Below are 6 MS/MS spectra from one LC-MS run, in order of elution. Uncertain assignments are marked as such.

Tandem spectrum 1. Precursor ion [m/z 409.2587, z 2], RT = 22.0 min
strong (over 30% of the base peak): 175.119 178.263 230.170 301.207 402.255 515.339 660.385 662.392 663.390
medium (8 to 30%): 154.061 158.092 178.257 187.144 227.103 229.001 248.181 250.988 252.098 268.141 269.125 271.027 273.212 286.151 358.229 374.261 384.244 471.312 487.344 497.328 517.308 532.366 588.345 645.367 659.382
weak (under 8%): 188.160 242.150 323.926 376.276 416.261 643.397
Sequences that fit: no confident match
Measured neutral mass: 816.503 Da

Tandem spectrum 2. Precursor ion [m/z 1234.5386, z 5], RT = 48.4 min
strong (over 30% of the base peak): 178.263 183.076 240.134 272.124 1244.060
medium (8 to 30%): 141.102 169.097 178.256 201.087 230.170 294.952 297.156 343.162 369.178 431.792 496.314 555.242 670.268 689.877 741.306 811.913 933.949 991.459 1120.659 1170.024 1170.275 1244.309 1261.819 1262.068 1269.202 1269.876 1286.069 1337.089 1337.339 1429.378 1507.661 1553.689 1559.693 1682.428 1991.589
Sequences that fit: no reliable match
Measured neutral mass: 6167.657 Da

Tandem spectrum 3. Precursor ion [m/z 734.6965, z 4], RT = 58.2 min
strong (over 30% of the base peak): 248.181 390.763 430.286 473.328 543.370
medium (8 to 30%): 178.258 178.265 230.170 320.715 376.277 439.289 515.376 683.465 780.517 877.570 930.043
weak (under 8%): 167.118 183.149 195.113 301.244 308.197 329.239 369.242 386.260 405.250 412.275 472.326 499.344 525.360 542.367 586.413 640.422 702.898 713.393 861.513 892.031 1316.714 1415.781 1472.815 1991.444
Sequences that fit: no peptide assigned
Measured neutral mass: 2934.757 Da

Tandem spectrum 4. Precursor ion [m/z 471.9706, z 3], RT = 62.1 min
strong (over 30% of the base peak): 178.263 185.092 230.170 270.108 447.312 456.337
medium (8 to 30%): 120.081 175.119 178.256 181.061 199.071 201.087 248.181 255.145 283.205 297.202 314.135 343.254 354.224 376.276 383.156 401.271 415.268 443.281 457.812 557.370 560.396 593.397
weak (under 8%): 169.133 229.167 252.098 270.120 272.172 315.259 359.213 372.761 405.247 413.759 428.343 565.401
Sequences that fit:
1. [TMT6plex]-LLHNFLAK[TMT6plex] [0.95]
Mods: a TMT 6/10/11-plex tag on the N-terminus and a TMT 6/10/11-plex tag on K8 | Theoretical neutral mass: 1412.8910 Da | Bond coverage: 7 of 7 | Measured neutral mass: 1412.890 Da
Fragment assignments: immonium F (120.081); tag ion (230.170); b3^2 (297.202); a1 (315.259); b1 (343.254); b4^2 (354.224); y1 (376.276); a2 (428.343); y2 (447.312); b2 (456.337); y3 (560.396); a3 (565.401); b3 (593.397)

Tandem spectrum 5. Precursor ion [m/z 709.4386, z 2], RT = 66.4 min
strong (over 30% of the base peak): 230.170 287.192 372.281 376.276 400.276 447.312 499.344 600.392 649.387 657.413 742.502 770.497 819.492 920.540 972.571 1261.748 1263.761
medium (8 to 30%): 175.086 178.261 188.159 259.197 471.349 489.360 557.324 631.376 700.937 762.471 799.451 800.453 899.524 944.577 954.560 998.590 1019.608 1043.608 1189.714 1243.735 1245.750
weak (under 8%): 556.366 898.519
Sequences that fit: unknown
Measured neutral mass: 1416.863 Da

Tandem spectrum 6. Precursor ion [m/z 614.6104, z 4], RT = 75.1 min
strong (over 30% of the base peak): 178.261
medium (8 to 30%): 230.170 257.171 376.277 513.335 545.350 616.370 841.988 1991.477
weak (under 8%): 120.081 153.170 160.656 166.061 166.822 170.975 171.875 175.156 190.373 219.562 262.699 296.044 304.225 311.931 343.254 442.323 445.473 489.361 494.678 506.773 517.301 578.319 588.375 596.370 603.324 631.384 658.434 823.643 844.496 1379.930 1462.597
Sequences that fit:
1. [TMT6plex]-LTTLADLFRPPIDLM[Oxidation]HK[TMT6plex] [0.90]
Mods: a TMT 6/10/11-plex tag on the N-terminus, oxidation on M15 and a TMT 6/10/11-plex tag on K17 | Theoretical neutral mass: 2454.4074 Da | Bond coverage: 7 of 16 | Measured neutral mass: 2454.412 Da
Fragment assignments: immonium F (120.081); tag ion (230.170); y2^2 (257.171); b1 (343.254); y1 (376.277); y2 (513.335); b3 (545.350); y3-CH4SO (596.370); b4 (658.434); b13^2 (841.988); b6 (844.496)

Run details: Species: Cricetulus griseus. The study compares the proteomes of antibody-producing Chinese hamster lung (CHL-YN) cells, antibody-producing CHO-K1 cells and Chinese hamster lung tissue. The aim is to find which features of the fast-growing CHL-YN host come from the tissue and which are unique to the cell line. Biological triplicates of each group were TMT10plex-labelled, pooled and fractionated into 24 fractions, so each run holds all groups. Conditions of this sample: tmt channels: CHO-K1-IgG cells, CHL-YN-IgG cells, lung tissue (triplicates); fraction: 23. The protease here was trypsin. MS2 spectra: HCD, acquired on Orbitrap Fusion Lumos.